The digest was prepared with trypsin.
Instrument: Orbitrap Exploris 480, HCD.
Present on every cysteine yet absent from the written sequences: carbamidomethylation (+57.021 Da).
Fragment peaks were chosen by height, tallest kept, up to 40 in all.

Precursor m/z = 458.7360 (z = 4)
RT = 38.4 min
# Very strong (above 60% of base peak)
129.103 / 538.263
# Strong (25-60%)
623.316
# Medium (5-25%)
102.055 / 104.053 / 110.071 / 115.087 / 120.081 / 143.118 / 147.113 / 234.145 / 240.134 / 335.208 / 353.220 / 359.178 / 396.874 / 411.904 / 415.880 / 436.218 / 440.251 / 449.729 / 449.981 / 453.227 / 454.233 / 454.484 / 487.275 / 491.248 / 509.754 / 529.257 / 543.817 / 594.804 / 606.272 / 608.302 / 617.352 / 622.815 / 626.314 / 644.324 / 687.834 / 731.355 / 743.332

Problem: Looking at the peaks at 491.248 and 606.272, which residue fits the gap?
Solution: The distance between the peaks is 115.024, which fits the residue mass of aspartate (D), 115.027.

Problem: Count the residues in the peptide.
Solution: Its length is 16 residues.

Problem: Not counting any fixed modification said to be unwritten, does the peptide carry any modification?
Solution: Nope.

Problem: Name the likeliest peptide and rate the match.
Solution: EKLSEGLGFKHDQESK
Confidence in the match: 0.99

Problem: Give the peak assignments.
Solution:
ion	m/z
a1	102.055
H immonium	110.071
F immonium	120.081
y1-H2O	129.103
y1	147.113
y2	234.145
b2-H2O	240.134
b3-H2O	353.220
y9(3+)	359.178
y10(3+)	396.874
y11(3+)	415.880
y7(2+)	436.218
b4-H2O	440.251
precursor-H2O(4+)	454.233
precursor-NH3(4+)	454.484
y4	491.248
y8(2+)	509.754
y9-H2O(2+)	529.257
y9(2+)	538.263
y10(2+)	594.804
y5	606.272
y11(2+)	623.316
b6-H2O	626.314
b6	644.324
y12(2+)	687.834
y13(2+)	731.355
y6	743.332

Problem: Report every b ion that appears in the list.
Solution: b6.

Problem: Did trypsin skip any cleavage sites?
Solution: 2, located after K2 and K10.

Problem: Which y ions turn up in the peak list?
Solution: y1, y2, y4, y5, y6, y7, y8, y9, y10, y11, y12 and y13.

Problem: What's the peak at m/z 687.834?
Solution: The signal at m/z 687.834 is annotated y12(2+): the last 12 residues (EGLGFKHDQESK), charge 2+.